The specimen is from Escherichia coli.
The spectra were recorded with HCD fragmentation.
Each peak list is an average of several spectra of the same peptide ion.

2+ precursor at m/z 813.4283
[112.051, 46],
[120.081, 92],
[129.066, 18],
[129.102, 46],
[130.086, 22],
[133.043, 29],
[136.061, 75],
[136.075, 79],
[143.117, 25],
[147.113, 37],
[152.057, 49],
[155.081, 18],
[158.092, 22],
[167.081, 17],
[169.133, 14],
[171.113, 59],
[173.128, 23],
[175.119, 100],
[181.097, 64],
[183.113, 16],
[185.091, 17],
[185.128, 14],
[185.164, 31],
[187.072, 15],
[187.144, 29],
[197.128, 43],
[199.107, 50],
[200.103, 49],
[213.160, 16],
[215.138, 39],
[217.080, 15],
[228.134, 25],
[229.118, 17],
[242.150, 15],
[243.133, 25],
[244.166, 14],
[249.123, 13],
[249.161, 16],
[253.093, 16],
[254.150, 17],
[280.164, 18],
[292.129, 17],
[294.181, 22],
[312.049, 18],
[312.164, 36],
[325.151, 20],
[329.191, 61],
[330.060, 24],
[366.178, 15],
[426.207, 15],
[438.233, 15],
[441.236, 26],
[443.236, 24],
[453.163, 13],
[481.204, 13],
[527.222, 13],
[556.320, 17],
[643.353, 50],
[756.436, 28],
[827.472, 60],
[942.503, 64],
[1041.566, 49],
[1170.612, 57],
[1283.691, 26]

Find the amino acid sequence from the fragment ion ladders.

Precursor (2+) at m/z 813.4283: neutral mass 1624.842 Da.

y ladder as read from the C-terminus, with water plus a proton (19.018) as the base:
y1 175.119: +156.101 = R
y3 329.191: +154.072 = a gap consistent with G + P
y4 443.236: +114.045 = N
y5 556.320: +113.084 = L/I
y6 643.353: +87.033 = S
y7 756.436: +113.083 = L/I
y8 827.472: +71.036 = A
y9 942.503: +115.031 = D
y10 1041.566: +99.063 = V
y11 1170.612: +129.046 = E
y12 1283.691: +113.079 = L/I
From: last y ion; to: whole peptide (MH+); difference: 342.16 = an unassigned stretch

What the steps support is (342.16 Da)LEVDALSLN(154.072 Da)R; they leave the rest open. Read L as L or I.

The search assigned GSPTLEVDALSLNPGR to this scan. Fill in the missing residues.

342.16 Da is GSPT, whose residues add up to 342.154.
154.072 Da is PG, whose residues add up to 154.074.
Whole peptide: calculated 1624.842 Da, measured 1624.842.

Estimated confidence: 99%
Fragment ions:
- y1-NH3, 158.092
- y1, 175.119
- y3-NH3, 312.164
- b4-H2O, 325.151
- y3, 329.191
- y4-NH3, 426.207
- b5-H2O, 438.233
- int(PTLE), 441.236
- y4, 443.236
- y5, 556.320
- y6, 643.353
- y7, 756.436
- y8, 827.472
- y9, 942.503
- y10, 1041.566
- y11, 1170.612
- y12, 1283.691